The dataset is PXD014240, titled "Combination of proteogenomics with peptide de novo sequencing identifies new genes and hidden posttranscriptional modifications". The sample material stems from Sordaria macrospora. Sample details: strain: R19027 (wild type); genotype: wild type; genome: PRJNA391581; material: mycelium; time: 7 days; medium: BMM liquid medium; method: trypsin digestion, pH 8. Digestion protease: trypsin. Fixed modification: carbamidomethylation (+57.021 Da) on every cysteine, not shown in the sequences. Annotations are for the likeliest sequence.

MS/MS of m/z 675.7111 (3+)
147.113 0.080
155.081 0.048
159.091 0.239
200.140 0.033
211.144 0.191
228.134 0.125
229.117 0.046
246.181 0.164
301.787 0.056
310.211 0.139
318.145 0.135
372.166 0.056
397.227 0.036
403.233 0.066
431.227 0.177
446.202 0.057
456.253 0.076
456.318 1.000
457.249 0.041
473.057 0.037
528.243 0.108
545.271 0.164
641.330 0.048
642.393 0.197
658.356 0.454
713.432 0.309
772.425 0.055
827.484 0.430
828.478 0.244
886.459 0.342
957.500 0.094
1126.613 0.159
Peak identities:
456.318 → y4+
658.356 → int(PGYINL)
827.484 → y7+
713.432 → y6+
159.091 → imm(W)
642.393 → y5+
211.144 → int(PL)
431.227 → int(PGYI)
246.181 → y2+
545.271 → int(PGYIN)
1126.613 → y10+
310.211 → int(PLV)
318.145 → int(PGY)
228.134 → int(IN)
147.113 → y1+
446.202 → b5+
372.166 → int(NAW)
155.081 → int(PG)
229.117 → int(LD)
200.140 → int(IN-CO)
Leading candidate: GAPGYINLLDALNAWPLVK
Match probability: 0.90
Also possible: n/a
PTMs: none; Formula: C96H149N23O25; Error: +1.0 ppm; Matched intensity: 78%; Backbone bonds with an ion: 8 of 18; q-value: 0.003; Organism: Sordaria macrospora; Termini: one end was not made by the enzyme; Order not fixed by the main ion series: G1-Y5, I6-L9, D10-L12, P16-L17